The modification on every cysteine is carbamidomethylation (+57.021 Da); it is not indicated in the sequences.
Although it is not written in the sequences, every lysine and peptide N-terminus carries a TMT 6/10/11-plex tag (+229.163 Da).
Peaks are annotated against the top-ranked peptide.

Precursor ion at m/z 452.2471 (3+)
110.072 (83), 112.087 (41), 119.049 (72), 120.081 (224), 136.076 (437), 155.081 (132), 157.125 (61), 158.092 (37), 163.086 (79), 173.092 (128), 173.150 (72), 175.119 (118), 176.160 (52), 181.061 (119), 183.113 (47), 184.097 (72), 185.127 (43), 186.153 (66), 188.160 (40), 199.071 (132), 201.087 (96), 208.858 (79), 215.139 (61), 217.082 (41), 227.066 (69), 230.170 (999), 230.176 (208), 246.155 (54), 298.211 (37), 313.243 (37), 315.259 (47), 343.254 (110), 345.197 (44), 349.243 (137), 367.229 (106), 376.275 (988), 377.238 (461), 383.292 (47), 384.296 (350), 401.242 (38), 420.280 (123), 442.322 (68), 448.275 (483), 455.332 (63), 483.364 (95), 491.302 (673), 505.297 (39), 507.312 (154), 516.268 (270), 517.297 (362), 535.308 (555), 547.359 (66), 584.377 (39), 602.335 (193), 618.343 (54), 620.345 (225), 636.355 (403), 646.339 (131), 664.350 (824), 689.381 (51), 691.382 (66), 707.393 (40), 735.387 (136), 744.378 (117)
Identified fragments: 120.08 -> imm. F | 173.09 -> int EA-CO | 199.07 -> int SE-H2O | 201.09 -> int EA | 217.08 -> int SE | 230.17 -> tag ion | 246.16 -> y2++ | 349.24 -> a1 | 376.28 -> y1 | 377.24 -> b1 | 420.28 -> a2 | 448.28 -> b2 | 491.30 -> y2 | 507.31 -> a3 | 517.30 -> b3-H2O | 535.31 -> b3 | 602.34 -> y3-H2O | 620.35 -> y3 | 636.36 -> a4 | 646.34 -> b4-H2O | 664.35 -> b4 | 691.38 -> y4 | 707.39 -> a5 | 735.39 -> b5
Proposed sequence: FASEAEDK
Confidence: 99%
Formula: C54[13C]8H97N11[15N]2O20; Theoretical neutral mass: 1353.7182 Da; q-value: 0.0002; Protein match: Leucine--tRNA ligase, cytoplasmic (LARS1, Q9P2J5); Location: 1040-1047; Organism: Homo sapiens; Observed mass: 1353.719 Da

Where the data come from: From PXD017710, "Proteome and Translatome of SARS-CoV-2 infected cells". Sample origin: Homo sapiens. Sample details: run type: fraction series; material: cells; fraction: 2. The peptides come from proteins digested with trypsin. The instrument in this experiment was Q Exactive HF; ions were fragmented by HCD.